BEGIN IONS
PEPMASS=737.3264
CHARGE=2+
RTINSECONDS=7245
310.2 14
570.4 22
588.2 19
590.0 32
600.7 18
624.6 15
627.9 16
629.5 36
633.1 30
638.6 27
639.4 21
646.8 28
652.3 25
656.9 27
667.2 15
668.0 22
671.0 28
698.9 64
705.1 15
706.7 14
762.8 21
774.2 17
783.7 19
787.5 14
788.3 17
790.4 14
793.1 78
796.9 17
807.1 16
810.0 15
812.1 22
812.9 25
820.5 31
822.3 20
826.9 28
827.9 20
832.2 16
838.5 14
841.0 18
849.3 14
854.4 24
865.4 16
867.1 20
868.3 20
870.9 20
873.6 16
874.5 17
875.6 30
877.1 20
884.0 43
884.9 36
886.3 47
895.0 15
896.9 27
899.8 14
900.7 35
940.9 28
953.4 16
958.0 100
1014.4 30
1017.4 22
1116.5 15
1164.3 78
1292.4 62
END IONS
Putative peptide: DLEYMAYMFKY (confident)
Mods: none
Chemical formula: C70H96N12O19S2
Calculated monoisotopic mass: 1472.6356 Da
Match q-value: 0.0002
Source protein: Glyceraldehyde-3-phosphate dehydrogenase 1 (tdh1, P78958)
Neutral mass: 1472.638 Da
Residues whose order the peaks leave open: D1-E3, A6-Y7
Matched peaks:
310.2	y2
588.2	y4
652.3	b5
705.1	b6-H2O
822.3	y6
886.3	b7
953.4	y7
1017.4	b8
1116.5	y8
1164.3	b9
1292.4	b10

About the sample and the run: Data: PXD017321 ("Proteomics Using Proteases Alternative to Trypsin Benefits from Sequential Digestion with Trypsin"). Sample from Schizosaccharomyces pombe OY26. Conditions of this sample: strain: oy26; material: whole cell lysate; extract: in-gel digest with AspN. Digestion was done with Asp-N. Fragmentation by CID; spectra measured on LTQ Orbitrap Elite. Expect fragment mass errors of up to 0.5 m/z.